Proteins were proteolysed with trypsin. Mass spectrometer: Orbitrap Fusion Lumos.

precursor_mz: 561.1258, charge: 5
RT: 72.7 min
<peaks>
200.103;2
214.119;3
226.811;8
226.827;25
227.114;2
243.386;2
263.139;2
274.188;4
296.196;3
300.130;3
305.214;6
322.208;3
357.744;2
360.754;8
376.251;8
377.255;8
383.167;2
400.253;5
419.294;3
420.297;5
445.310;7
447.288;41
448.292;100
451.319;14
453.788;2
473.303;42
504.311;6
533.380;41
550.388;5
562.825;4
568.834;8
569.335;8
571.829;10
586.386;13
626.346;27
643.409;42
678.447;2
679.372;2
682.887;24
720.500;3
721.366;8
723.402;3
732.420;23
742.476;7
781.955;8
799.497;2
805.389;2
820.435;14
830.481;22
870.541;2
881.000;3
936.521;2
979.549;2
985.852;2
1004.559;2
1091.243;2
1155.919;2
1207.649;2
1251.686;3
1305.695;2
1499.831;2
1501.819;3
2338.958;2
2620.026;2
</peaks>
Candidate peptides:
* [+304.2071]-PAIGVGAGNTPVVIDETADIK[+304.2071]R	0.99
Formula: C111[13C]14H211N29[15N]4O38 | Calculated mass: 2800.5944 Da | Error: -0.6 ppm | Matched intensity: 44% | Cleavages seen: 16 of 21 | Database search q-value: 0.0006
Explained peaks:
214.119: int GVG
296.196: int PVV
300.130: int GAGN
305.214: tag ion
360.754: y3++
445.310: a2+
453.788: y5++
473.303: b2+
504.311: y6++
568.834: y7++
569.335: y7++ 13C
586.386: b3+
626.346: y8++
643.409: b4+
682.887: y9++
720.500: y3+
732.420: y10++
742.476: b5+
781.955: y11++
799.497: b6+
830.481: y12++
870.541: b7+
881.000: y13++
1251.686: y8+